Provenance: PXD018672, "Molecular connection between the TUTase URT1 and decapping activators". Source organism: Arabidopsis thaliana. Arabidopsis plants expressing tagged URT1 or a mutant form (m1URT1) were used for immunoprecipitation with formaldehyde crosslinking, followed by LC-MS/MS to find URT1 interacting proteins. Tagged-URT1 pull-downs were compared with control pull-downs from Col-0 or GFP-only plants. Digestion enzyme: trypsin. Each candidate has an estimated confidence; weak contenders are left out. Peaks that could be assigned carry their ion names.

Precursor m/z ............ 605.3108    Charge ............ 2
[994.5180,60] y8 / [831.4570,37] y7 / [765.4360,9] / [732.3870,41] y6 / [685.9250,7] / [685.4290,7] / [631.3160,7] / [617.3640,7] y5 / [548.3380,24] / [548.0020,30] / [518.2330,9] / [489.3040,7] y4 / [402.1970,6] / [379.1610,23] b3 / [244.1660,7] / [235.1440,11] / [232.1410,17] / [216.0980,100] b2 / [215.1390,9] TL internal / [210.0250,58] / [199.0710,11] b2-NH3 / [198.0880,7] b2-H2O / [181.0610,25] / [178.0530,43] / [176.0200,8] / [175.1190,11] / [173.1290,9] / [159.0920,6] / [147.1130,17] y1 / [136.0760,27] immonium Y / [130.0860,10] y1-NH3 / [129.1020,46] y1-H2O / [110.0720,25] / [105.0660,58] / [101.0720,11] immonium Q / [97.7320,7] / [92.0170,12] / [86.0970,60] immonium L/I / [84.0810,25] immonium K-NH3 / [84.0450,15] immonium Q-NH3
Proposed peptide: SQYVDQQTLK, 99%
Modifications: none
Elemental formula: C52H84N14O19
Theoretical neutral mass: 1208.6037 Da
Precursor error: +2.8 ppm
Share of listed intensity explained: 57%
Backbone bonds with an ion: 6 of 9
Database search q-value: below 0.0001
Observed mass: 1208.607 Da
Order taken from the database: S1-Q2, Q7-L9